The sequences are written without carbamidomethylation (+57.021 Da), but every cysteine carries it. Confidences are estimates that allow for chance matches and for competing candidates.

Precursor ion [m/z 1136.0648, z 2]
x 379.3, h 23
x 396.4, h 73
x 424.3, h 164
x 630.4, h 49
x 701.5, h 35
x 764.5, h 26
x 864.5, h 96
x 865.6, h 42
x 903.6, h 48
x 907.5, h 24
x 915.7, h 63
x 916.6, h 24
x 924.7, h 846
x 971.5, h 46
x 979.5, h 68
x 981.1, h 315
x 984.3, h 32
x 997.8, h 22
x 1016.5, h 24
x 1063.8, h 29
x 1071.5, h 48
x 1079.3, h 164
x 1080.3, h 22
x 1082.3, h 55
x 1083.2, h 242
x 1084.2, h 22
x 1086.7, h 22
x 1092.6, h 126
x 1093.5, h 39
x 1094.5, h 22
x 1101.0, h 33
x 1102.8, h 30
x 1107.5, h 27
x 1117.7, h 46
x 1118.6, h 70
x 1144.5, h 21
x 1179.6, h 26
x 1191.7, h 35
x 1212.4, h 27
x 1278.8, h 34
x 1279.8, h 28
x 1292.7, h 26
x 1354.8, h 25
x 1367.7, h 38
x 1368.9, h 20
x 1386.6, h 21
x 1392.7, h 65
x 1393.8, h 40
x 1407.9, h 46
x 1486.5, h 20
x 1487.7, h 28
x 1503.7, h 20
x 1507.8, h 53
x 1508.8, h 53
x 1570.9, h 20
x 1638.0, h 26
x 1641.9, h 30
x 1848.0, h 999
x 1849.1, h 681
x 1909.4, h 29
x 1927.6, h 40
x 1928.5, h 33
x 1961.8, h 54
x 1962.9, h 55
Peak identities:
mz,ion
1848.0,y16+
924.7,y16++
1849.1,y16+ isotope
981.1,y17++
1079.3,y19++
424.3,b5+
1092.6,y9+
864.5,y7+
396.4,a5+
979.5,y8+
1392.7,y12+
1507.8,y13+
1508.8,y13+ isotope
630.4,y5+
865.6,y7+ isotope
1393.8,y12+ isotope
1093.5,y9+ isotope
1191.7,y10+
701.5,y6+
1278.8,y11+
1641.9,b16+
1279.8,y11+ isotope
1107.5,y20++
764.5,b8+
1292.7,b13+
1179.6,b12+
1570.9,b15+
Candidate sequences:
  GGPVIPNEDNSVLDYAWVTPK, 0.99
Modifications: none
Monoisotopic mass: 2270.1219 Da
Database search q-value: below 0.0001
Neutral mass: 2270.115 Da

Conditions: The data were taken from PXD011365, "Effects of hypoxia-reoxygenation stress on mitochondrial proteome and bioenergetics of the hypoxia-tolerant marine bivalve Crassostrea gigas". Source species: Magallana gigas. The digestion used trypsin. The fragments were produced by CID. MS2 resolution: low (0.5 m/z tolerance).